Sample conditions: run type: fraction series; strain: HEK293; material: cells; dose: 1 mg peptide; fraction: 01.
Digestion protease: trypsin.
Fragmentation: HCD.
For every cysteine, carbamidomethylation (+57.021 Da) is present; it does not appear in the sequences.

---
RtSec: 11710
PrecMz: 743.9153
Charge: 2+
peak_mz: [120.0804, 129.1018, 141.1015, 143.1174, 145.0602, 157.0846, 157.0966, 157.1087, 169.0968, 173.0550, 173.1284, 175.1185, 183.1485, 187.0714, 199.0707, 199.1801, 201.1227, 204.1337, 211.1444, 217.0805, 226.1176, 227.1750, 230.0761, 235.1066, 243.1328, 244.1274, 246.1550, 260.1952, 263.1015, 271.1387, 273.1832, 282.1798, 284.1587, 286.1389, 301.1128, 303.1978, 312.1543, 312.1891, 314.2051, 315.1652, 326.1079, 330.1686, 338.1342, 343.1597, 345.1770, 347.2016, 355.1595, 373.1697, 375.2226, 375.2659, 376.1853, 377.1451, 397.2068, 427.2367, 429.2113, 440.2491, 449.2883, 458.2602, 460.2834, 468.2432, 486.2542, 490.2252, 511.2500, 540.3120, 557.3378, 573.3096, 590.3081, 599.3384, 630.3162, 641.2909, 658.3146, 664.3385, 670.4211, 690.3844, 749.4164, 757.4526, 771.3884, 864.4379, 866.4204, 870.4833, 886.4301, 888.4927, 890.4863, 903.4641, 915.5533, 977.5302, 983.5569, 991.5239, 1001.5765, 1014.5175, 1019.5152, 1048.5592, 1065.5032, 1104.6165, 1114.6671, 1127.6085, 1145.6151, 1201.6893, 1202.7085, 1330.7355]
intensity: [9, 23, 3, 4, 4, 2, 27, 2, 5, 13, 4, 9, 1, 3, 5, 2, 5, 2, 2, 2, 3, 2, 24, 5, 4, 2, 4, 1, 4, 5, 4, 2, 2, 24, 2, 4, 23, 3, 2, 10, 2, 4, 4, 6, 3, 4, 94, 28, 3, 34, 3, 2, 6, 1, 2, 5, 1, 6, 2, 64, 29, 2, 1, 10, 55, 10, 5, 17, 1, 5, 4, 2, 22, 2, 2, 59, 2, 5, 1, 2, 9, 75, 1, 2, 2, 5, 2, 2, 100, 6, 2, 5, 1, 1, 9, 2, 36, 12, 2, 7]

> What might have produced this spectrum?
  [Carbamyl]-IESILMSLPLTAR | 99%

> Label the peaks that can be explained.
a1 = 129.1018, b1 = 157.0966, y1-H2O = 157.1087, internal SI-CO = 173.1284, y1 = 175.1185, internal LP-CO = 183.1485, internal ES-H2O = 199.0707, internal IL-CO = 199.1801, internal SI = 201.1227, internal LP = 211.1444, internal ES = 217.0805, internal IL = 227.1750, y2 = 246.1550, b2 = 286.1389, internal PLT = 312.1891, internal SIL = 314.2051, a3 = 345.1770, y3 = 347.2016, b3-H2O = 355.1595, b3 = 373.1697, internal MSLP = 429.2113, a4 = 458.2602, y4 = 460.2834, b4-H2O = 468.2432, b4 = 486.2542, y5-NH3 = 540.3120, y5 = 557.3378, b5 = 599.3384, y6 = 670.4211, y7 = 757.4526, y8-H2O = 870.4833, y8 = 888.4927, y9-H2O = 983.5569, y9 = 1001.5765, y10 = 1114.6671, y11 = 1201.6893, y12 = 1330.7355

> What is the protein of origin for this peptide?
Oxygen-dependent coproporphyrinogen-III oxidase, mitochondrial (CPOX, P36551), residues 414 to 426.

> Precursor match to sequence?
The error is -4.3 ppm, given a calculated m/z of 743.9185.

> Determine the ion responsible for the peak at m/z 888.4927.
mz=888.4927; ion=y8; description=the last 8 residues (MSLPLTAR), charge 1+